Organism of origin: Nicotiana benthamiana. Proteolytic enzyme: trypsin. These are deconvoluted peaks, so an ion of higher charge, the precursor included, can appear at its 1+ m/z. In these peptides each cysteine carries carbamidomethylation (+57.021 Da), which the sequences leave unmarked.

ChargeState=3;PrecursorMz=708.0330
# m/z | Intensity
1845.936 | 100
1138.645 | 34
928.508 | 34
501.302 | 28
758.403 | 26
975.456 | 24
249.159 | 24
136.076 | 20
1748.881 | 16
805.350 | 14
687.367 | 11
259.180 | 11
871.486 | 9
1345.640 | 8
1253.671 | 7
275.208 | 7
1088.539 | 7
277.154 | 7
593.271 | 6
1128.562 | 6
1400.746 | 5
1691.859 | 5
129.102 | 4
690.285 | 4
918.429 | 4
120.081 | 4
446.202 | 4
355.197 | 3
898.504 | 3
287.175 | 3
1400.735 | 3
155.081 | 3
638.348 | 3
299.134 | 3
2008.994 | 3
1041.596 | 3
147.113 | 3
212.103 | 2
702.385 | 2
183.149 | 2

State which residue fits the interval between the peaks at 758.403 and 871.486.
The spacing comes out at 113.083. That corresponds to leucine or isoleucine (L/I), residue mass 113.084.

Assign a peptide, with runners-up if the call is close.
LYPGGSFFDPLGLAADPEKK (prob. 99%)

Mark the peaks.
y1 147.113, y2 275.208, y4 501.302, y6 687.367, y7 758.403, y8 871.486, y9 928.508, y10 1041.596, y11 1138.645, y12 1253.671, y13 1400.746, y16 1691.859, y17 1748.881, y18 1845.936, y19 2008.994, b2 277.154, y1-H2O 129.102, a2 249.159, int(PG) 155.081, int(PGG) 212.103, int(PGGS) 299.134, int(PEK) 355.197, int(PGGSF) 446.202, int(PGGSFF) 593.271, imm F 120.081, imm Y 136.076

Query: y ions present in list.
y1, y2, y4, y6, y7, y8, y9, y10, y11, y12, y13, y16, y17, y18 and y19.

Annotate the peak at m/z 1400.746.
The peak at m/z 1400.746 is y13: the last 13 residues (FDPLGLAADPEKK), charge 1+.